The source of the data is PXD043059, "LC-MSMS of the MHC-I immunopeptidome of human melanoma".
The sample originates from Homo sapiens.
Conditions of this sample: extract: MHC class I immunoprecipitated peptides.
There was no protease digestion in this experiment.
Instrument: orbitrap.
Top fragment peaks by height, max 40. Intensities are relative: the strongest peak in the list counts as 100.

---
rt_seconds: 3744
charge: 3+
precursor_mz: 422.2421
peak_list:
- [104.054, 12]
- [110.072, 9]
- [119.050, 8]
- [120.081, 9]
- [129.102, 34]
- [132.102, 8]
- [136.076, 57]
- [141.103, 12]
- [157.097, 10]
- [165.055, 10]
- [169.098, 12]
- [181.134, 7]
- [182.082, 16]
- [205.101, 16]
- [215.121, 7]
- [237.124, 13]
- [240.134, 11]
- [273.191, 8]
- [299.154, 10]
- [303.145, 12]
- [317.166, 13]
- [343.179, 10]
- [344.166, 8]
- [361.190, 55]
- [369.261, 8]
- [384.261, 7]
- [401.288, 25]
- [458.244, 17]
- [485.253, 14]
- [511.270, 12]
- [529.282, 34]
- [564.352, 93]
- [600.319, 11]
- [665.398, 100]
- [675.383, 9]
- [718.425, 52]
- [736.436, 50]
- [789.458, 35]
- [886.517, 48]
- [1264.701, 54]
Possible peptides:
  KTMPAATYRLL (0.99)
Modified residues: none
Elemental formula: C57H97N15O15S
Monoisotopic mass: 1263.7009 Da
Precursor mass error: +2.8 ppm
Share of listed intensity explained: 72%
Backbone bonds with an ion: 7 of 10
Protein: Amyloid-beta A4 precursor protein-binding family A member 3 (APBA3, O96018)
Protein positions: 556-566
Neutral mass: 1263.704 Da
Stretches of unproven order: K1-M3, R9-L10
Marked peaks:
104.054	imm(M)
132.102	y1
136.076	imm(Y)
141.103	internal-PA-CO
169.098	internal-PA
240.134	internal-PAA
343.179	b3-H2O
344.166	b3-NH3
361.190	b3
384.261	y3-NH3
401.288	y3
458.244	b4
511.270	b5-H2O
529.282	b5
564.352	y4
600.319	b6
665.398	y5
718.425	y6-H2O
736.436	y6
789.458	y7-H2O
886.517	y8-H2O